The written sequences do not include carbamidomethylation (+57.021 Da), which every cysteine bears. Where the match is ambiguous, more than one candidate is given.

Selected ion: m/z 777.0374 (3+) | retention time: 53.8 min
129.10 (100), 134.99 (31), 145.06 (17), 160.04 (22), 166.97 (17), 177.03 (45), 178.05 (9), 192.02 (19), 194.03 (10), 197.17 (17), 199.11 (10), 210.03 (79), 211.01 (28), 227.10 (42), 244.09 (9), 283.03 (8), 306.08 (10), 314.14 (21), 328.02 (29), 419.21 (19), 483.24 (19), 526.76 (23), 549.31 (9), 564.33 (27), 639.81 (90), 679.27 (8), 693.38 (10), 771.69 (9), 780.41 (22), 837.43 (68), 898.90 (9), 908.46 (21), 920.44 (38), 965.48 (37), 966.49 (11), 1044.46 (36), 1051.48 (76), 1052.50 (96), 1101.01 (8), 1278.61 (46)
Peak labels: 564.33 -> y4, 693.38 -> y5 +E, 780.41 -> y6 +S, 837.43 -> y7 +G, 419.21 -> y7^2, 908.46 -> y8 +A, 965.48 -> y9 +G, 483.24 -> y9^2, 526.76 -> y10^2 +S, 1278.61 -> y12 +PE, 639.81 -> y12^2, 898.90 -> y16^2, 1044.46 -> y18^2 +YQ, 920.44 -> b7, 1051.48 -> b8 +M, 129.10 -> y1-H2O, 145.06 -> int SG, 199.11 -> int PE-CO, 227.10 -> int PE, 314.14 -> int PES
Candidate sequences:
1. KIYQEEEMPESGAGSEFNRK - 0.99
Formula: C99H153N27O36S
Monoisotopic mass: 2328.0692 Da
Error: +9.1 ppm
Cleavages seen: 11 of 19
Source protein: General transcription factor IIF subunit 1 (GTF2F1, P35269)
Residues: 55-74
Neutral mass: 2328.090 Da
Stretches of unproven order: K1-I2, Y3-Q4, P9-E10, F17-K20

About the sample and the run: Species: Homo sapiens. The sample: strain: HEK293; material: cells; method: affinity purification LC-MS/MS, Q Exactive; treatment: Nematostella GW182 full-length bait. Digestion: trypsin. The method of fragmentation was HCD.